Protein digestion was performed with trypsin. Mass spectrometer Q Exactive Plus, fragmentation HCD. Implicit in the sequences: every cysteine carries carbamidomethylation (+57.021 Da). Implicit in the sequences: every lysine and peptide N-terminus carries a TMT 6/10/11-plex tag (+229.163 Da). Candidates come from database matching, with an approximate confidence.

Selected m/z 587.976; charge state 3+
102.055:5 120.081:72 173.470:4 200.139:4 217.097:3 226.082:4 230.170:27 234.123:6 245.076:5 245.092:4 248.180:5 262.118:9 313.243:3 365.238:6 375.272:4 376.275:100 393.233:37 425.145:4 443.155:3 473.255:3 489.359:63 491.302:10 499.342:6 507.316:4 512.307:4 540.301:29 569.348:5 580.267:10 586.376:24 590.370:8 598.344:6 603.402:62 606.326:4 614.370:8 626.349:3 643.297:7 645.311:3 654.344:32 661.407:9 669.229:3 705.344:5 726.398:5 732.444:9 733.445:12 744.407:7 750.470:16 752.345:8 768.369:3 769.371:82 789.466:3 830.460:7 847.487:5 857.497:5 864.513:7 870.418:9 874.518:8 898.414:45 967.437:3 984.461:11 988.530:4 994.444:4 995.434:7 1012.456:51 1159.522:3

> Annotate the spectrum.
376.275 = y1 +K, 489.359 = y2 +L, 603.402 = y3 +N, 750.470 = y4 +F, 864.513 = y5 +N, 393.233 = b1 +Y, 540.301 = b2 +F, 654.344 = b3 +N, 769.371 = b4 +D, 898.414 = b5 +E, 1012.456 = b6 +N, 1159.522 = b7 +F, 586.376 = y3-NH3, 733.445 = y4-NH3, 847.487 = y5-NH3, 752.345 = b4-NH3, 994.444 = b6-H2O, 995.434 = b6-NH3, 365.238 = a1, 512.307 = a2, 626.349 = a3, 870.418 = a5, 984.461 = a6, 234.123 = internal FN-CO, 245.076 = internal DE, 262.118 = internal FN, 102.055 = imm. E, 120.081 = imm. F, 230.170 = intact tag

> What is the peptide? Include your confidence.
YFNDENFNLK
Conf.: almost certain